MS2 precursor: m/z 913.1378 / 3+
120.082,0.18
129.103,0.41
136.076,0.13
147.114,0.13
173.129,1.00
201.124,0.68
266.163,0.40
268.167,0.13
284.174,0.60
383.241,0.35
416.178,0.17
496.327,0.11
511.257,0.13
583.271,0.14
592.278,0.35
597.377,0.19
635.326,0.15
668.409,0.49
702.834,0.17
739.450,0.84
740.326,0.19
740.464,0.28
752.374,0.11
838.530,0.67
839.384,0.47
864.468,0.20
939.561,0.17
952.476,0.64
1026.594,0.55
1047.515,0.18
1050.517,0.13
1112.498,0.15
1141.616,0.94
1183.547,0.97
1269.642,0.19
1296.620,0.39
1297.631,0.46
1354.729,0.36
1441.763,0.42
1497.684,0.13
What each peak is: 147.114 y1; 284.174 y2; 383.241 y3; 496.327 y4; 597.377 y5; 668.409 y6; 739.450 y7; 838.530 y8; 939.561 y9; 1026.594 y10; 1141.616 y11; 1354.729 y14; 1441.763 y15; 201.124 b2; 740.326 b7; 839.384 b8; 952.476 b9; 1112.498 b10; 1183.547 b11; 592.278 b11²⁺; 1296.620 b12; 1497.684 b15; 129.103 y1-H2O; 266.163 y2-H2O; 583.271 b11-H2O²⁺; 173.129 a2; 1297.631 b12 13C
Potential peptides:
* TVASDEHVIC[Carbamidomethyl]ALSGGVDSTVAATLVHK (prob. 99%)
Mods: carbamidomethylation on C10 | Elemental formula: C116H193N33O41S | Bond coverage: 20 of 26 | Observed mass: 2736.392 Da | Order taken from the database: T1-V2, A3-H7

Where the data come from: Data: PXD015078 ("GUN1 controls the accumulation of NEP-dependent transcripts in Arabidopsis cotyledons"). The specimen is from Arabidopsis thaliana. Experimental condition: strain: Col-0; genotype: wild type; material: seedlings (cotyledons); treatment: none (no lincomycin); time: 6 days after sowing; extract: soluble protein fraction. Proteins were cut into peptides with trypsin. Source instrument: Q Exactive.